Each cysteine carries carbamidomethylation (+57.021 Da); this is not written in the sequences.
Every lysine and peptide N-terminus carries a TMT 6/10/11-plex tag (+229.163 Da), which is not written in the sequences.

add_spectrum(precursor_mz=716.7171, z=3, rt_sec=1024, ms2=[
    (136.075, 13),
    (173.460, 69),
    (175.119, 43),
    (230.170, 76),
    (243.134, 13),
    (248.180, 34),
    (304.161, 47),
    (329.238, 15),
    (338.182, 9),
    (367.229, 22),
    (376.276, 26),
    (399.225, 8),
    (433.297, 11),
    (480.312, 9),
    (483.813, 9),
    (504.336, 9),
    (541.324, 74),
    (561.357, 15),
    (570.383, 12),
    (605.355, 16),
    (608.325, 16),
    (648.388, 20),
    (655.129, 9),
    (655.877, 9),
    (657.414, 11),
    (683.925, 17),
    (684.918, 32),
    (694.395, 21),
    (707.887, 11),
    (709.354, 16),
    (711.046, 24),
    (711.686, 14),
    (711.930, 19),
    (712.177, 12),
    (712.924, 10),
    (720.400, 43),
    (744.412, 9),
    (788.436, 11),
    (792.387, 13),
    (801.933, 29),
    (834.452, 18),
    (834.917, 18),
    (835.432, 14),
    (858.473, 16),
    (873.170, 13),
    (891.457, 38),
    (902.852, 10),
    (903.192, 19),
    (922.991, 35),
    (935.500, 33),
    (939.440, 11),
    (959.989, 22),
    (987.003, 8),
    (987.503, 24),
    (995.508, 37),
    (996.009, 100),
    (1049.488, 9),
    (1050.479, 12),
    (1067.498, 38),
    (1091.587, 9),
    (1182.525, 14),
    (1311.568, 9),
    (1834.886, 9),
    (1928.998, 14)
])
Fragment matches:
* 136.075 = imm. Y
* 175.119 = y1
* 230.170 = intact tag
* 243.134 = int. LE
* 304.161 = y2
* 367.229 = b1
* 480.312 = b2
* 483.813 = b4^2+
* 541.324 = b5^2+
* 605.355 = b6^2+
* 655.877 = b7^2+
* 709.354 = y5
* 711.046 = parent-NH3^3+
* 720.400 = b8^2+
* 801.933 = b9^2+
* 834.917 = y11^2+
* 858.473 = b10^2+
* 891.457 = y12^2+
* 922.991 = b11^2+
* 939.440 = y7
* 1049.488 = y8-H2O
* 1050.479 = y8-NH3
* 1067.498 = y8
* 1182.525 = y9
* 1311.568 = y10
First choice: HLKEDQTEYLEER (0.99)
Molecular formula: C88[13C]8H152N22[15N]2O31
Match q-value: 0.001
Precursor neutral mass: 2147.129 Da
Termini: one end was not made by the enzyme

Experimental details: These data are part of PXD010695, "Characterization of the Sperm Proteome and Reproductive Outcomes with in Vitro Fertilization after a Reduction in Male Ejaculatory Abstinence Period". The sample material stems from Homo sapiens. Cleavage enzyme: trypsin. Instrument used: Orbitrap Fusion. Fragmentation used: HCD.